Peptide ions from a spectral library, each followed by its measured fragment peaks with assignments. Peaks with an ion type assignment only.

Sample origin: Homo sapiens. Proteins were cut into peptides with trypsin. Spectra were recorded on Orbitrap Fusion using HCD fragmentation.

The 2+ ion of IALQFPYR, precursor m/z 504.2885
120.080/81 "Imm-F"
136.075/37 "Imm-Y"
157.133/59 "a2"
175.118/62 "y1"
185.128/73 "b2"
435.234/40 "y3"
582.303/91 "y4"
710.359/86 "y5"
815.449/48 "b7-H2O"
823.443/100 "y6"
894.481/89 "y7"
Estimated confidence: high